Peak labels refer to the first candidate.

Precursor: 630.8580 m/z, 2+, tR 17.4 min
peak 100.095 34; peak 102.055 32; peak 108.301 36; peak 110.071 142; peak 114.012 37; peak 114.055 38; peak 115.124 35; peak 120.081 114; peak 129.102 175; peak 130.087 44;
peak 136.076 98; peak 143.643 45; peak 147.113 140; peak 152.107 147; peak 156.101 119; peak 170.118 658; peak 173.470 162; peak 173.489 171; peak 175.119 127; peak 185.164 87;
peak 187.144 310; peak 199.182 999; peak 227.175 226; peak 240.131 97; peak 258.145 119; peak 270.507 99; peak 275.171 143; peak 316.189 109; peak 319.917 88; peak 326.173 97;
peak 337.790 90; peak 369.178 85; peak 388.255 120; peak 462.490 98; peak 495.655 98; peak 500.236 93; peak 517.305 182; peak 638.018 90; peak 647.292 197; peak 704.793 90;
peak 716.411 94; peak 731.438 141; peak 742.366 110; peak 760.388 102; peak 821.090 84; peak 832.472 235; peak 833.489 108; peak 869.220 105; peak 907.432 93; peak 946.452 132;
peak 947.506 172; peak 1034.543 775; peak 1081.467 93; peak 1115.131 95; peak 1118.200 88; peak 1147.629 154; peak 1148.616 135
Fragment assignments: immonium E 102.055 | y1-H2O 129.102 | y1-NH3 130.087 | y1 147.113 | a2 199.182 | b2 227.175 | y2-NH3 258.145 | y2 275.171 | internal TK(hib) 316.189 | y3 388.255 | y4 517.305 | y5 731.438 | y6 832.472 | y7 947.506 | y8 1034.543 | y9 1147.629
Leading candidate: ILSDTK(hib)ELQK
Probability: 0.90
Formula: C55H97N13O20
Error: +3.3 ppm
Explained intensity: 44%
Protein match: Coiled-coil domain-containing protein 22 (Ccdc22, Q9JIG7)
Residues: 514-523
Order not fixed by the main ion series: none

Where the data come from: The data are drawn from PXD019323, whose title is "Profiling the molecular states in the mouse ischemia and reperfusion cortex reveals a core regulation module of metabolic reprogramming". Organism: Mus musculus. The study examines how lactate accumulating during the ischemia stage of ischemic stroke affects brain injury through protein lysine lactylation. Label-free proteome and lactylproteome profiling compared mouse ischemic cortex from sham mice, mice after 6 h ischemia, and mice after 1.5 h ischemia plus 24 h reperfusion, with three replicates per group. Peptides were produced with trypsin as the protease. Instrument: Q Exactive Plus; fragmentation: HCD.